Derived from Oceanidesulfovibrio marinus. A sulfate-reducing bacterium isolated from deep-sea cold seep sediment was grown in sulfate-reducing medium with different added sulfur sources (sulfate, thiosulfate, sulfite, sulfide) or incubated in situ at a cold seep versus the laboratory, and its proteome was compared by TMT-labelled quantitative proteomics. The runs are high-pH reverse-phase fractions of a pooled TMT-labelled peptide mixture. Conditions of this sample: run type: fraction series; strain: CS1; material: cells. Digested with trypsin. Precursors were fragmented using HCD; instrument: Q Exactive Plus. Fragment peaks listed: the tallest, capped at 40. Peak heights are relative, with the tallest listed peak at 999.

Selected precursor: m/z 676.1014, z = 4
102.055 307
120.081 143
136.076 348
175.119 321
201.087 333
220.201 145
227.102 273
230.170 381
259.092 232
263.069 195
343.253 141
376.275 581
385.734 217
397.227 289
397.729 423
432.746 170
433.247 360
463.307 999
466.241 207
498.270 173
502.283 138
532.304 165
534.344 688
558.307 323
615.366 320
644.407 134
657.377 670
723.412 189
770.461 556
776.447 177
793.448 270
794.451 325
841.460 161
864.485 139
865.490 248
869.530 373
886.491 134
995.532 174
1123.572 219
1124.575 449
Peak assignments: 376.28 [y1], 463.31 [y2], 534.34 [y3], 776.45 [y6], 558.31 [b3], 657.38 [b4], 770.46 [b5], 869.53 [b6], 102.06 [E immonium], 136.08 [Y immonium], 230.17 [tag ion]
Rank 1: (tmt)-DVNVLVM(ox)DTEVYSNTGGQASK(tmt) (fairly confident)
Mods: a TMT 6/10/11-plex tag on the N-terminus, oxidation on M7 and a TMT 6/10/11-plex tag on K21
Chemical formula: C109[13C]8H191N27[15N]2O41S
Theoretical neutral mass: 2700.3682 Da
Explained intensity: 45%
Bonds covered: 8 of 20
From protein: Pyruvate:ferredoxin oxidoreductase (nifJ, A0ABX6NC80)
Location: 987-1007
Taxon: Oceanidesulfovibrio marinus
Precursor neutral mass: 2700.376 Da
Stretches of unproven order: D1-N3, M7-T15, G16-Q18